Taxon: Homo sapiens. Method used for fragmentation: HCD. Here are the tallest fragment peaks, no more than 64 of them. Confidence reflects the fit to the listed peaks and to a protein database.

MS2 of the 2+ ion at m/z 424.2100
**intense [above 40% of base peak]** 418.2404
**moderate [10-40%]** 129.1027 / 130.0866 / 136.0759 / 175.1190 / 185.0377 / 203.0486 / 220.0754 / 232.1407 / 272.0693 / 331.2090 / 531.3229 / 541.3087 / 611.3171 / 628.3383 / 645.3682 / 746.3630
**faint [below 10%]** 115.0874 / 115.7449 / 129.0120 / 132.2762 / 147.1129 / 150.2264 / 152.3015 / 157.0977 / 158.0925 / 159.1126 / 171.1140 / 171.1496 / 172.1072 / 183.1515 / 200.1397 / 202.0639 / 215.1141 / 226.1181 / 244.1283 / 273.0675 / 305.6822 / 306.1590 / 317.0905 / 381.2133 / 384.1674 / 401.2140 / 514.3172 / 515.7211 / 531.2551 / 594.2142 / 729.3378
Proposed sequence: (+42.01)-C(+57.02)NISVGR - secure, 99%
Molecular formula: C33H58N12O12S | Calculated monoisotopic mass: 846.4018 Da | Precursor error: +4.3 ppm | Share of listed intensity explained: 58% | Bond coverage: 6 of 6 | Neutral mass: 846.405 Da | Residues the ladder does not order: none
Marked peaks: VG-CO internal (129.1027), VG internal (157.0977), y1-NH3 (158.0925), y1 (175.1190), b1 (203.0486), y2-NH3 (215.1141), SVG-H2O internal (226.1181), y2 (232.1407), SVG internal (244.1283), b2 (317.0905), y3 (331.2090), y4-NH3 (401.2140), y4 (418.2404), y5 (531.3229), y6-NH3 (628.3383), y6 (645.3682)